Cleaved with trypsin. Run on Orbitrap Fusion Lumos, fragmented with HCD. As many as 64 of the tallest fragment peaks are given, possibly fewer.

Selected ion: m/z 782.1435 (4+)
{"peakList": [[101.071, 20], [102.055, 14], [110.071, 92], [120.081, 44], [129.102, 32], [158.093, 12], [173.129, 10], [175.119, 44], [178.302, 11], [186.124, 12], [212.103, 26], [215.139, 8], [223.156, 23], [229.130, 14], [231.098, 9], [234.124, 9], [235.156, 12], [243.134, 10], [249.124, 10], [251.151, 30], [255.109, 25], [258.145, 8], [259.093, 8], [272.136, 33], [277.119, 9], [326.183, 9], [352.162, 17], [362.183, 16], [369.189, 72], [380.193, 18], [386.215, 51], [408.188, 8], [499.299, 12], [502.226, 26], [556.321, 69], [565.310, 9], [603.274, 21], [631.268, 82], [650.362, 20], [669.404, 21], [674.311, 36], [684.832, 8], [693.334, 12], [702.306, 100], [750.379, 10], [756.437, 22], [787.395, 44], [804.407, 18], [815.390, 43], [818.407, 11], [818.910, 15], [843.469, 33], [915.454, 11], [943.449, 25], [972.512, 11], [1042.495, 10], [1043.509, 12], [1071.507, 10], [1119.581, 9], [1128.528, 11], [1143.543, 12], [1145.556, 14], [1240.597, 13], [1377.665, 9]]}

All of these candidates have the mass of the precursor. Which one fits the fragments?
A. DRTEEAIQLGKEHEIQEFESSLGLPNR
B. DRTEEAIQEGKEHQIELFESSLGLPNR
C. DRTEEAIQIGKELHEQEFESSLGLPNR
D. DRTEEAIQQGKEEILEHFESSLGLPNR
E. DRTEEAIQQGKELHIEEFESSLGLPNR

E, sequence DRTEEAIQQGKELHIEEFESSLGLPNR. How many b and y ions does each candidate match? 16 for A, 15 for B, 15 for C, 18 for D and 20 for E.

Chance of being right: 0.99
Ion assignments:
702.31  b6+
110.07  imm(H)
631.27  b5+
369.19  y3-NH3+
556.32  y5+
386.22  y3+
175.12  y1+
787.40  a7+
120.08  imm(F)
815.39  b7+
674.31  a6+
272.14  b2+
843.47  y8+
251.15  internal-LH
212.10  internal-PN
502.23  b4+
943.45  b8+
255.11  b2-NH3+
223.16  internal-LH-CO
756.44  y7+
603.27  a5+
669.40  y6+
101.07  imm(Q)
380.19  internal-ELH
362.18  internal-ELH-H2O
818.91  b14++ isotope
102.06  imm(E)
186.12  internal-GK
1043.51  a9+
693.33  b12++
499.30  y4+
158.09  y1-NH3+
972.51  y9+
818.41  b14++
1128.53  b10+
915.45  a8+
249.12  internal-EF-CO
243.13  internal-EL
1071.51  b9+
1119.58  y10+
231.10  internal-TE
277.12  internal-EF
1377.67  y12+
259.09  internal-EE
258.15  internal-KE
215.14  internal-EL-CO